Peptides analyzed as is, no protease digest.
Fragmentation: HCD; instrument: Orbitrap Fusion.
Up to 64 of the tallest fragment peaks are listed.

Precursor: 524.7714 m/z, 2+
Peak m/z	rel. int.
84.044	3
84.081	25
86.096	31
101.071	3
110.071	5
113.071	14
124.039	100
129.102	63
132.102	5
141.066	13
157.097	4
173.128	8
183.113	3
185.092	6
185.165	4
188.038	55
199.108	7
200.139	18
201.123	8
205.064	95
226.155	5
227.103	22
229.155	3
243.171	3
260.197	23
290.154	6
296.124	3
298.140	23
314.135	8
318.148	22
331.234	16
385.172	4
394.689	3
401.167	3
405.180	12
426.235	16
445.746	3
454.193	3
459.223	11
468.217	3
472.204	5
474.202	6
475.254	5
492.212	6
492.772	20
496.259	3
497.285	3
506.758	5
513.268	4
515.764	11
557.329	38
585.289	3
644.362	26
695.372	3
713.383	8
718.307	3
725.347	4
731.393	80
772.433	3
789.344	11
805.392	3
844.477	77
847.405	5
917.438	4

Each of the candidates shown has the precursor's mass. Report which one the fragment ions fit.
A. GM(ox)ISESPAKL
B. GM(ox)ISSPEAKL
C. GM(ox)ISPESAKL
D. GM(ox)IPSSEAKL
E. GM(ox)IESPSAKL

Answer: B, GM(ox)ISSPEAKL. Tally of matched b and y ions: 14 for A, 16 for B, 14 for C, 12 for D and 12 for E.

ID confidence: 99%
Explained peaks:
mz,ion
205.064,b2
731.393,y7
844.477,y8
557.329,y5
86.096,immonium L/I
644.362,y6
84.081,immonium K-17
260.197,y2
298.140,PEA internal
318.148,b3
227.103,PE internal
492.772,p-64(2+)
200.139,AK internal
426.235,PEAK internal
331.234,y3
141.066,b2-64
405.180,b4
459.223,b9(2+)
515.764,p-18(2+)
789.344,b8
173.128,IS-28 internal
201.123,IS internal
713.383,y7-18
314.135,SPE internal
199.108,PE-28 internal
185.092,SP internal
290.154,a3
474.202,b5-18
492.212,b5
132.102,y1
385.172,SPEA internal
725.347,b8-64
157.097,SP-28 internal
917.438,b9
718.307,b7
296.124,SPE-18 internal
401.167,SSPE internal
243.171,y2-17
496.259,y9(2+)
183.113,IS-18 internal
84.044,immonium E-18